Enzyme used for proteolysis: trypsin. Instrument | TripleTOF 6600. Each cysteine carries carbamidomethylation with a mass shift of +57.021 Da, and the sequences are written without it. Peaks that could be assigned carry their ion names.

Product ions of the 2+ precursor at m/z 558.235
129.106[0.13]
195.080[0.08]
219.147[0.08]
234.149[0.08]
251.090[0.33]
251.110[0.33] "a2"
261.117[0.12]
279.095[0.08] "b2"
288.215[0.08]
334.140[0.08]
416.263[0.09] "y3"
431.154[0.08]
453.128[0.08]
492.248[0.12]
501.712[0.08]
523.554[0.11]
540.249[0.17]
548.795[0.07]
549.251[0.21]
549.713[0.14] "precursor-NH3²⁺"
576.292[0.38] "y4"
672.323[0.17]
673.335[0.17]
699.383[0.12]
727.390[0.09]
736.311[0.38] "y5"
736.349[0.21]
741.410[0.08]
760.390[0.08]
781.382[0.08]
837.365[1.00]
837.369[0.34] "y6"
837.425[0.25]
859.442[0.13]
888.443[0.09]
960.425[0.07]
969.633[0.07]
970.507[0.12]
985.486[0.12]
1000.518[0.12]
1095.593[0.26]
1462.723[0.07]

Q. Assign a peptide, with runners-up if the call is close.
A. DYTCCQLR, probability 99%

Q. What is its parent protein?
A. EF-hand domain-containing protein (T265_07777, A0A075AAI3), residues 84 to 91; it is shared, with other genes numbering 1.